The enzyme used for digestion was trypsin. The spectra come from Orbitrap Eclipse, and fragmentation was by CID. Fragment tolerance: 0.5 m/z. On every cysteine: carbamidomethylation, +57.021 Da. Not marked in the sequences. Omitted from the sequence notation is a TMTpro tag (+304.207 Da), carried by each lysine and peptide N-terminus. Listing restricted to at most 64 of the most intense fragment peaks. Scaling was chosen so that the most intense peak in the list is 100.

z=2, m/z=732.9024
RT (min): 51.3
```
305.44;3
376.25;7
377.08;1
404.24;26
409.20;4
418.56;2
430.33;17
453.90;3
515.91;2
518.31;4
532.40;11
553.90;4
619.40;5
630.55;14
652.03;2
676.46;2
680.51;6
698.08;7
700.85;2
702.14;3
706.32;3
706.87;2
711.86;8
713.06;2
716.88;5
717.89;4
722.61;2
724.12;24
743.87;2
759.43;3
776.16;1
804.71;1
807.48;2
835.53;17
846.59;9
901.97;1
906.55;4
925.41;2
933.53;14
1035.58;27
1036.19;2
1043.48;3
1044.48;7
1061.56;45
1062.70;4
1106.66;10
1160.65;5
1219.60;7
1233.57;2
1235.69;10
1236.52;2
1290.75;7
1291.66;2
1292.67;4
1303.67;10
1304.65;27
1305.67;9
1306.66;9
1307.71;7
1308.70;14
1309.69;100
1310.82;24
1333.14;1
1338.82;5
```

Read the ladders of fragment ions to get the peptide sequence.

Precursor m/z = 732.9024, charge = 2+, neutral mass = 1463.790 Da.

Series: y; read from: C-terminus; start: water plus a proton (19.018):
y ion 430.33: +411.31 = a gap of unknown composition
y ion 630.55: +200.22 = a mass that would fit A + E, or L/I + S, or T + V
y ion 759.43: +128.88 = E
y ion 846.59: +87.16 = S
y ion 933.53: +86.94 = S
y ion 1061.56: +128.03 = Q
Last y -> MH+ (whole peptide): 403.24 = V with the terminal +304.21

b ions read from the N-terminal end; the starting point is a proton (1.007):
b1 404.24: +403.23 = V with the terminal +304.21
b2 532.40: +128.16 = Q
b3 619.40: +87.00 = S
b4 706.32: +86.92 = S
b5 835.53: +129.21 = E
b6 906.55: +71.02 = A
b7 1035.58: +129.03 = E
b8 1106.66: +71.08 = A
b9 1219.60: +112.94 = L/I
b10 1290.75: +71.15 = A
Remaining mass between the last b ion and MH+ - H2O: 156.04 = R

Match: VQSSEAEALAR, calculated mass 1463.790 Da. These steps cannot tell L from I.

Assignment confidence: firm, 99%
Fragment ions: 376.25 is a1, 404.24 is b1, 430.33 is y4, 532.40 is b2, 619.40 is b3, 630.55 is y6, 706.32 is b4, 724.12 is p-H2O^2, 759.43 is y7, 807.48 is a5, 835.53 is b5, 846.59 is y8, 906.55 is b6, 933.53 is y9, 1035.58 is b7, 1043.48 is y10-H2O, 1044.48 is y10-NH3, 1061.56 is y10, 1062.70 is y10 M+1, 1106.66 is b8, 1219.60 is b9, 1290.75 is b10, 1291.66 is b10 M+1